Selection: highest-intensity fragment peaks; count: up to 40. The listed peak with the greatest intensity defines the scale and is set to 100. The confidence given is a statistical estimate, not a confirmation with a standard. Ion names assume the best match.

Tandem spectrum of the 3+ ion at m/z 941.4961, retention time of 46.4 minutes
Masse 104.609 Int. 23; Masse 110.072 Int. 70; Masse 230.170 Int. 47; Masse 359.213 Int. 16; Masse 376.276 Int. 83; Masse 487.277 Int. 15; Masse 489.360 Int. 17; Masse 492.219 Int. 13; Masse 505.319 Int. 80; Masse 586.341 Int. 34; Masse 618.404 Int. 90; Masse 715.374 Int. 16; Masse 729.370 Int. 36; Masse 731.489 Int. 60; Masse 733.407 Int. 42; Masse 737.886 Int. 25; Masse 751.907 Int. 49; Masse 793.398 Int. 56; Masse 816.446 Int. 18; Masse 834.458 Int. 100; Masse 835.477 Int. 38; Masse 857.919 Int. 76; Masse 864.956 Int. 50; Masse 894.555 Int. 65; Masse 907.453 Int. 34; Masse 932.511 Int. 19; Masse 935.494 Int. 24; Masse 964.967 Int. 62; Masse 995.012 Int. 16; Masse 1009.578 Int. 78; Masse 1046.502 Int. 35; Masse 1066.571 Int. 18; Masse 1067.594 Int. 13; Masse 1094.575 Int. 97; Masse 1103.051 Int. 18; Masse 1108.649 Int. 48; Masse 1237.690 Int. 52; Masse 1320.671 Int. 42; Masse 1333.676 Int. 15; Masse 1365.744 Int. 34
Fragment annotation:
| m/z | ion |
|---|---|
| 376.276 | y(1) |
| 505.319 | y(2) |
| 618.404 | y(3) |
| 731.489 | y(4) |
| 894.555 | y(5) |
| 1009.578 | y(6) |
| 1108.649 | y(7) |
| 1237.690 | y(8) |
| 1365.744 | y(9) |
| 751.907 | y(10)++ |
| 864.956 | y(12)++ |
| 995.012 | y(14)++ |
| 359.213 | b(1) |
| 487.277 | b(2) |
| 586.341 | b(3) |
| 733.407 | b(4) |
| 834.458 | b(5) |
| 1094.575 | b(7) |
| 1320.671 | b(9) |
| 729.370 | b(10)++ |
| 793.398 | b(11)++ |
| 857.919 | b(12)++ |
| 907.453 | b(13)++ |
| 964.967 | b(14)++ |
| 1046.502 | b(15)++ |
| 1103.051 | b(16)++ |
| 816.446 | b(5)-H2O |
| 935.494 | precursor-H2O+++ |
| 492.219 | internal-PEHQ |
| 110.072 | imm(H) |
| 230.170 | intact tag |
Leading candidate: [+229.1629]-EQVFTPYPEHQEVDYLIEK[+229.1629]
Reliability: 99%
Molecular formula: C125[13C]8H198N26[15N]2O39; Monoisotopic mass: 2821.4580 Da; Precursor error: +3.0 ppm; Share of listed intensity explained: 89%; Bonds covered: 16 of 18; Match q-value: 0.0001

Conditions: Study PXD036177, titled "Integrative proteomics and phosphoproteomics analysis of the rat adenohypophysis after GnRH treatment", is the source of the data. Origin (species): Rattus norvegicus. Experimental condition: material: adenohypophysis; multiplexed conditions: negative control and GnRH (gonadorelin) treated. The proteins underwent trypsin digestion. Fragment spectra were generated by HCD and measured on Q Exactive HF.